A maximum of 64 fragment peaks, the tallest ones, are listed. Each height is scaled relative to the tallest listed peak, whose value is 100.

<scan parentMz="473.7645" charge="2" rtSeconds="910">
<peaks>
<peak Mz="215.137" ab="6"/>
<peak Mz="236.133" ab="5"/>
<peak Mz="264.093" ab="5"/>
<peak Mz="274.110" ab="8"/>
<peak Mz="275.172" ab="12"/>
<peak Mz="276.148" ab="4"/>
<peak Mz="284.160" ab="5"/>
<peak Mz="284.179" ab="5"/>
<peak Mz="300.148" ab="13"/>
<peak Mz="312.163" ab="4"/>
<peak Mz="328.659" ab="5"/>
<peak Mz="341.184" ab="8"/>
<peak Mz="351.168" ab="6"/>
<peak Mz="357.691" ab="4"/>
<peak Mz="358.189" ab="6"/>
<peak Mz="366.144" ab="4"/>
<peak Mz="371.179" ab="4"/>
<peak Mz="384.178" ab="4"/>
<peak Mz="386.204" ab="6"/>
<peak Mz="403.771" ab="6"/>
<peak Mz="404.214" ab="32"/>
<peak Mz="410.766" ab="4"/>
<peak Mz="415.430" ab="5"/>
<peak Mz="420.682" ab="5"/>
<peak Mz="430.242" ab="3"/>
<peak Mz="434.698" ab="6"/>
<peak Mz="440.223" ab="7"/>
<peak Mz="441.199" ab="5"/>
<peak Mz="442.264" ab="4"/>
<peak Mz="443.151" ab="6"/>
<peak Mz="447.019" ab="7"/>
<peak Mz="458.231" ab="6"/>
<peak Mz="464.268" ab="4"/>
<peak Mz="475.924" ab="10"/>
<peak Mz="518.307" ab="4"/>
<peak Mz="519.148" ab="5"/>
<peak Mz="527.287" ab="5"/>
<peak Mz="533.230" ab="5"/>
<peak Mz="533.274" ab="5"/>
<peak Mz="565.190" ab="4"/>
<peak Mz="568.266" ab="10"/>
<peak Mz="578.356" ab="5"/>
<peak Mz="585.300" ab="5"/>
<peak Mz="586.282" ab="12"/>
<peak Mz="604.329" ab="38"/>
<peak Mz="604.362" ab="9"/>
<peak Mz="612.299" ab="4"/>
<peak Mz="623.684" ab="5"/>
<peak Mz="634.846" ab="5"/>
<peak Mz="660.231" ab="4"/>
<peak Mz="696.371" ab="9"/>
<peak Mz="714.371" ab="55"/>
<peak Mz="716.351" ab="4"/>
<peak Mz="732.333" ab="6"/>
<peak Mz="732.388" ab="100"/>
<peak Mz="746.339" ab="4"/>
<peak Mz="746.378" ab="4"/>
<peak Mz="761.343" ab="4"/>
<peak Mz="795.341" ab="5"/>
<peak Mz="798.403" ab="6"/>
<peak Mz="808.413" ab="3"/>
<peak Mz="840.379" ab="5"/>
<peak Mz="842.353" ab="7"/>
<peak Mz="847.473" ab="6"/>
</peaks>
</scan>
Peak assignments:
275.17 → y3+ +GAK
404.21 → y4+ +E
604.33 → y6+ +SI
732.39 → y7+ +Q
215.14 → b2+ +TI
386.20 → y4-H2O+
714.37 → y7-H2O+
357.69 → y7-H2O++
358.19 → y7-NH3++
442.26 → internal IQSI
Sequence: TIQSIEGAK (99%)
Modified residues: none | Elemental formula: C40H71N11O15 | Calculated monoisotopic mass: 945.5131 Da | Bonds covered: 4 of 8 | Protein match: 4-hydroxy-tetrahydrodipicolinate reductase (dapB, Q576R4) | Precursor neutral mass: 945.514 Da

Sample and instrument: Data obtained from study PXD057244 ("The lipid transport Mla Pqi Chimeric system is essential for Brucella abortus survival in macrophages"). The sample was obtained from Brucella abortus. The study characterises Mpc, a lipid transport complex with homology to the Mla and Pqi systems, in Brucella abortus, looking at its roles in envelope stress tolerance, macrophage survival and outer membrane vesicle lipid composition. This proteomics dataset is a Strep-tag pull-down of MpcA from a strain carrying chromosomal MpcA-StrepTag, used to identify its interaction partners. Experimental condition: material: cell lysate; extract: Strep-tag affinity pull-down of MpcA (MagStrep XT beads). The protease used was trypsin. The instrument in this experiment was timsTOF Pro.